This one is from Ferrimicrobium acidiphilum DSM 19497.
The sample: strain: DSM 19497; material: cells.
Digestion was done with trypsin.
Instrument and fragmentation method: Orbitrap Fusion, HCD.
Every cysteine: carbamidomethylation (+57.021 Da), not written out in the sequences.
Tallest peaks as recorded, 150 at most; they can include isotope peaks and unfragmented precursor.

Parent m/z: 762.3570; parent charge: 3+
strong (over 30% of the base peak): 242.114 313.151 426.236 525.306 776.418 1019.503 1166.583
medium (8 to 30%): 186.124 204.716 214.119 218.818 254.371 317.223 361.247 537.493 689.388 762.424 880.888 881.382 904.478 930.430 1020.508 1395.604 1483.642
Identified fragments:
361.247 → y3 +TLK
689.388 → y6 +QAE
776.418 → y7 +S
904.478 → y8 +Q
1019.503 → y9 +D
1166.583 → y10 +F
880.888 → y15^2+
930.430 → y16^2+ +V
242.114 → b2 +[+27.9949]-NV
313.151 → b3 +A
426.236 → b4 +I
525.306 → b5 +V
214.119 → a2
881.382 → y15^2+ iso1
1020.508 → y9 iso1
Putative peptide: [+27.9949]-NVAIVYDSNDFDQSQAETLK (probable)
Modifications: formylation on the N-terminus; Calculated monoisotopic mass: 2284.0495 Da; Mass error: -0.2 ppm; Backbone bonds with an ion: 10 of 19; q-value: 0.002; Protein match: Leucine-specific-binding protein (livK, A0A0D8FQH3); Measured neutral mass: 2284.049 Da; Residues the ladder does not order: N1-V2, Y6-D10, Q15-E17, T18-K20